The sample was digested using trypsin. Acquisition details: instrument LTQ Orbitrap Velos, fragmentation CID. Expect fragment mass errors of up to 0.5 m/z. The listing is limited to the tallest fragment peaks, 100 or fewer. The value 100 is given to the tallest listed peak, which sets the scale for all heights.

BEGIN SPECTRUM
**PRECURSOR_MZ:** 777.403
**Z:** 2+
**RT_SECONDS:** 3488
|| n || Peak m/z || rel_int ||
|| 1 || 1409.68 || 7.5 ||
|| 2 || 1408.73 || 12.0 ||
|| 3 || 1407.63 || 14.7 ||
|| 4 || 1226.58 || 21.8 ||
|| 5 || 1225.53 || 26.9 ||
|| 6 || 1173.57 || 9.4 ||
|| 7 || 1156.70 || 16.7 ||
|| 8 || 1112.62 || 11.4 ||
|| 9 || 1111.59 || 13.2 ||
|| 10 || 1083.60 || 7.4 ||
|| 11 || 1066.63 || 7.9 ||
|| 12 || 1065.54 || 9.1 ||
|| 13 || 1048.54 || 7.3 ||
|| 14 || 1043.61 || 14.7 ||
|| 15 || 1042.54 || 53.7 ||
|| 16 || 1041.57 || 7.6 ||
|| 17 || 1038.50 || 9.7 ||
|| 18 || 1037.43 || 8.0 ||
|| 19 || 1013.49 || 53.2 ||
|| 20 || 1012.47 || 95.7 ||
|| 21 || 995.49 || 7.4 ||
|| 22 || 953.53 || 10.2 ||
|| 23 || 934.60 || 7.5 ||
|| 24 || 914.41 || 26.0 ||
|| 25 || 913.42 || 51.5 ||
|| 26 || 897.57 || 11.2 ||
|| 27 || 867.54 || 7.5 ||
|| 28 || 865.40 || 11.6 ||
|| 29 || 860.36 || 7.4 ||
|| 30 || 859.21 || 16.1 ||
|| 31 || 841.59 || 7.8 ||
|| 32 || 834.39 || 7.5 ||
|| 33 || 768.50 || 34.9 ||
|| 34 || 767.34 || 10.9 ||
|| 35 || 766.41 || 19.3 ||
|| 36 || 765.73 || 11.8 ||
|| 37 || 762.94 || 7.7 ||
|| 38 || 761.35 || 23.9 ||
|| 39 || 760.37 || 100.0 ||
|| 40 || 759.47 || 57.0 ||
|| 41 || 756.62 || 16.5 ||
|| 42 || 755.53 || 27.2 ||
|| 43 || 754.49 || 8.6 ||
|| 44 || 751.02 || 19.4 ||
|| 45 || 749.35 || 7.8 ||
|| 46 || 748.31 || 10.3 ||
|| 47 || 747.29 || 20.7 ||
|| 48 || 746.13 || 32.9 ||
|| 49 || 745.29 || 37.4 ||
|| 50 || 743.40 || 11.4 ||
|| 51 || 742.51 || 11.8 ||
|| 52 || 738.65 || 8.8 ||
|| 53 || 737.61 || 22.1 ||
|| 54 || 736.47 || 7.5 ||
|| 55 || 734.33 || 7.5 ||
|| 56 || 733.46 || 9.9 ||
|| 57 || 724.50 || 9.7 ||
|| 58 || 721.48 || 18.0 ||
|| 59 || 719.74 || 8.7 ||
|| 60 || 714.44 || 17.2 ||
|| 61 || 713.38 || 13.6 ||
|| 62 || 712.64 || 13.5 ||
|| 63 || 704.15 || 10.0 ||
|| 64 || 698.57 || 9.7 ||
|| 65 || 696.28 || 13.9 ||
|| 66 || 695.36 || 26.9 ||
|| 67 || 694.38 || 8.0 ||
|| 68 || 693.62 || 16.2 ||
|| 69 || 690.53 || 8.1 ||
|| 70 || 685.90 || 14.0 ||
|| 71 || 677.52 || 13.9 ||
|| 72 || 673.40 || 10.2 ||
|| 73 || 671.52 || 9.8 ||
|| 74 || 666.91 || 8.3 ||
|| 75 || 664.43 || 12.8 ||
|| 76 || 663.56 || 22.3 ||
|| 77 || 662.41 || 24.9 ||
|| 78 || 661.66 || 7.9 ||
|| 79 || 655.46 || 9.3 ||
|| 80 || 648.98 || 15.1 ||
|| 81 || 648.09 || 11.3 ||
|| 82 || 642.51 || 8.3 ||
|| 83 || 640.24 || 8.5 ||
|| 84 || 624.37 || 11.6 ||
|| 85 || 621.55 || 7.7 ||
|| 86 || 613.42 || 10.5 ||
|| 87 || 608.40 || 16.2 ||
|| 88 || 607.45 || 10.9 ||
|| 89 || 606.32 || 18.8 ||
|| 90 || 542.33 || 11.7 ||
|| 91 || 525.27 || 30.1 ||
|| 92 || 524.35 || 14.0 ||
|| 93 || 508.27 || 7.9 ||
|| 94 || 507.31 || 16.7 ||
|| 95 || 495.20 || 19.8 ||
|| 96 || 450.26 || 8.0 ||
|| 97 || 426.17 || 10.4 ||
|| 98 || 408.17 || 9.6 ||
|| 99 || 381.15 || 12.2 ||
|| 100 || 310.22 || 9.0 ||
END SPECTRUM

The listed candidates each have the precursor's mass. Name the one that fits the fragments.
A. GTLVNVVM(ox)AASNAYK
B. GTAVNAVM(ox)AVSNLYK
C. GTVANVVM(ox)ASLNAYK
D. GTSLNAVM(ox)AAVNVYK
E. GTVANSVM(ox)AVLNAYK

C
b and y ions matched in the spectrum: 8 for A, 10 for B, 18 for C, 5 for D and 12 for E.

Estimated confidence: confident
Fragment annotation: y2 = 310.22, y3 = 381.15, b5-17 = 426.17, y4 = 495.20, b6-18 = 524.35, b6-17 = 525.27, b6 = 542.33, y5 = 608.40, y12(2+) = 648.98, y6 = 695.36, y6+i = 696.28, y13(2+) = 698.57, y7 = 766.41, y7+i = 767.34, parent-18(2+) = 768.50, y8 = 913.42, y8+i = 914.41, y9-17 = 995.49, y9 = 1012.47, y9+i = 1013.49, b11-18 = 1041.57, b11-17 = 1042.54, b11-17+i = 1043.61, y10 = 1111.59, y10+i = 1112.62, b12 = 1173.57, y11 = 1225.53, b14 = 1407.63, b14+i = 1408.73